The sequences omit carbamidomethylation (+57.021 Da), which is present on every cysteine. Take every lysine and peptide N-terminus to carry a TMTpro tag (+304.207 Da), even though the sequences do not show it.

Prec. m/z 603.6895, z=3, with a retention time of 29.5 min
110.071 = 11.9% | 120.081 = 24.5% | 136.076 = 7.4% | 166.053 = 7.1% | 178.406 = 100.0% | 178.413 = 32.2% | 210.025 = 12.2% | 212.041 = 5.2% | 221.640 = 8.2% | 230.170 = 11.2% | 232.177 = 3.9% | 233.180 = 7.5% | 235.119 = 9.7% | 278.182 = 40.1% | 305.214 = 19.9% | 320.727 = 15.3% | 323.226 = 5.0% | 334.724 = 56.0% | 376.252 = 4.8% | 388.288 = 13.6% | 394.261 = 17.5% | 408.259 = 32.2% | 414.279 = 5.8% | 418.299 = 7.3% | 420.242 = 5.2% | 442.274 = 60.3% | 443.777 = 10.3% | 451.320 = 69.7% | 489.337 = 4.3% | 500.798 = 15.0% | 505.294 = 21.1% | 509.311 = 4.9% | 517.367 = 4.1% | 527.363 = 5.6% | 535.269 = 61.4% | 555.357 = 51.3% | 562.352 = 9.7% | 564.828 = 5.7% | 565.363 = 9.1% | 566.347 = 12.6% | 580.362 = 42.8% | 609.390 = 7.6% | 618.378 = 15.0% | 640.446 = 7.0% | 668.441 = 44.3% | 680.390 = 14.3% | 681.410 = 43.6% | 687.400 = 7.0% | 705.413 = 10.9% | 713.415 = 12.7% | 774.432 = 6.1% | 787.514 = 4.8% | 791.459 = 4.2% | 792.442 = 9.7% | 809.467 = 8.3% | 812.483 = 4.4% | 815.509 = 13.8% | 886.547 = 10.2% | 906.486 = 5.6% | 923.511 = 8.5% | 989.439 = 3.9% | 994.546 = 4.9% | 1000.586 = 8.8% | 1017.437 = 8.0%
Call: HLLFANQTEK - 0.99
Modified residues: only the fixed ones
Chemical formula: C70[13C]14H135N17[15N]4O22
Calculated mass: 1808.0442 Da
Share of listed intensity explained: 58%
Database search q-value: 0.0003
From protein: NADH-cytochrome b5 reductase 3 (CYB5R3, P00387)
Taxon: Homo sapiens
Fragment assignments:
| m/z | ion |
|---|---|
| 451.320 | y1 |
| 580.362 | y2 |
| 681.410 | y3 |
| 809.467 | y4 |
| 923.511 | y5 |
| 994.546 | y6 |
| 442.274 | b1 |
| 221.640 | b1 2+ |
| 555.357 | b2 |
| 278.182 | b2 2+ |
| 668.441 | b3 |
| 334.724 | b3 2+ |
| 815.509 | b4 |
| 408.259 | b4 2+ |
| 886.547 | b5 |
| 443.777 | b5 2+ |
| 1000.586 | b6 |
| 500.798 | b6 2+ |
| 564.828 | b7 2+ |
| 562.352 | y2-H2O |
| 791.459 | y4-H2O |
| 792.442 | y4-NH3 |
| 906.486 | y5-NH3 |
| 414.279 | a1 |
| 527.363 | a2 |
| 640.446 | a3 |
| 787.514 | a4 |
| 110.071 | Imm-H |
| 120.081 | Imm-F |
| 305.214 | whole tag |

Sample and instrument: The sample derives from Homo sapiens. Conditions of this sample: strain: HCT116; material: cell lysate; extract: soluble fraction after 48-58 °C heat gradient; multiplexed treatments: water control, O-acetyl-ADP-ribose, ADP-ribose, nicotinamide, NAD, AMP (1 mM each). Cleaved with trypsin. The peptide ions were fragmented by HCD; the mass spectrometer was Orbitrap Fusion Lumos.